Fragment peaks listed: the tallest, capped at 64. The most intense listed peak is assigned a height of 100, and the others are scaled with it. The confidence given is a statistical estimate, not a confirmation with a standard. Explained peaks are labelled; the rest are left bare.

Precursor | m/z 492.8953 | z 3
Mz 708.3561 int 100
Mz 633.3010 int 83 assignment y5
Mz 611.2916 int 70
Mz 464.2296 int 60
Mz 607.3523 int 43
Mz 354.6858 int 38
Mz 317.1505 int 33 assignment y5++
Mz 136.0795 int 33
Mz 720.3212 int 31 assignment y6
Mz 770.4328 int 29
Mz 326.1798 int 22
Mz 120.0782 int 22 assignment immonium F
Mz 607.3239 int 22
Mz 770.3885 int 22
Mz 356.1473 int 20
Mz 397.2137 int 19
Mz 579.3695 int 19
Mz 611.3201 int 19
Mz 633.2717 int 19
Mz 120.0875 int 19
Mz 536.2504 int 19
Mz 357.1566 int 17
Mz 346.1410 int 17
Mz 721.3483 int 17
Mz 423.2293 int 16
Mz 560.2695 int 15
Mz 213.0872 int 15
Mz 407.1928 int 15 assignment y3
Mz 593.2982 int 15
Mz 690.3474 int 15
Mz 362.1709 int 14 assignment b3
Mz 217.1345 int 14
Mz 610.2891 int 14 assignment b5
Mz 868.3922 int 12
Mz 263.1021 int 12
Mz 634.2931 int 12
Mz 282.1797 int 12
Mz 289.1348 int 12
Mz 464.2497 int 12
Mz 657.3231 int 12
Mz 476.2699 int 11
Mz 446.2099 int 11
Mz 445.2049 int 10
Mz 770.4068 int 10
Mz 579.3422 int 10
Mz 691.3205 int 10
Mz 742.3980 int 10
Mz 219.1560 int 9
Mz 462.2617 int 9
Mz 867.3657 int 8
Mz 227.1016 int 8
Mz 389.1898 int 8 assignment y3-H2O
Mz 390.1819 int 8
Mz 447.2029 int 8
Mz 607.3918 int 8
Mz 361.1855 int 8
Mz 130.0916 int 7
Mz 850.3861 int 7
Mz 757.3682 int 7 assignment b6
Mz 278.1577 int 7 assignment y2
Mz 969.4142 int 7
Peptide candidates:
1. VFDFTFSPEEMK, almost certain
Elemental formula: C69H97N13O21S; Bond coverage: 6 of 11; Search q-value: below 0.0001; Observed mass: 1475.664 Da; Order not fixed by the main ion series: V1-D3, F4-T5, P8-E9, M11-K12

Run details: Organism: Homo sapiens. Sample details: material: induced pluripotent stem cells; strain: 32R1-P32. Protein cleavage by trypsin. Acquisition was done on TripleTOF 5600.